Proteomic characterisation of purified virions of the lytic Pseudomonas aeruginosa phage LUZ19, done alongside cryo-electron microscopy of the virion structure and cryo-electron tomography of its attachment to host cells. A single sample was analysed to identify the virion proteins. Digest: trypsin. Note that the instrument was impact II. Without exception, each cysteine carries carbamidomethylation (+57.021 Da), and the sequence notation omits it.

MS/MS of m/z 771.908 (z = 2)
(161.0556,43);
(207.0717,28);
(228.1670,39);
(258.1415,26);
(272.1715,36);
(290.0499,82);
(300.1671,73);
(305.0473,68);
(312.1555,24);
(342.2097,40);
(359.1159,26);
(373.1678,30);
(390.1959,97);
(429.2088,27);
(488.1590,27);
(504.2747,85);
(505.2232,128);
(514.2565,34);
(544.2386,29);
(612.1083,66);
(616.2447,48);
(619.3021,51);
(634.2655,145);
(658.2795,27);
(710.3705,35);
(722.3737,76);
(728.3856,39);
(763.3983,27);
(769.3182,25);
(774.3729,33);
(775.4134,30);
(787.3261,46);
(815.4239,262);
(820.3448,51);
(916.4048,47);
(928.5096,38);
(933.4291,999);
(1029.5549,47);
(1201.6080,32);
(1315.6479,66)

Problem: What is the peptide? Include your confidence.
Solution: VKNGDTLPVDGGGSVK
Estimated probability: 99%
Runners-up: n/a

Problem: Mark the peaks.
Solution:
815.4239: y9
504.2747: y6
722.3737: y15++
300.1671: int. KNG
1315.6479: y14
619.3021: y7
1029.5549: y11
342.2097: b3
228.1670: b2
728.3856: b7
928.5096: y10
710.3705: b7-H2O
514.2565: b5
1201.6080: y13
763.3983: p-NH3++
312.1555: int. PVD

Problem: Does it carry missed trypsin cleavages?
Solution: The peptide has 1, after K2.

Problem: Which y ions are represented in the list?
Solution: y6, y7, y9, y10, y11, y13, y14 and y15.

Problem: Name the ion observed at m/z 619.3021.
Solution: The signal at m/z 619.3021 corresponds to y7, namely the last 7 residues (DGGGSVK), charge 1+.

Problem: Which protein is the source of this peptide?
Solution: Phage particle protein (gp47, A9J7E3), residues 71 to 86.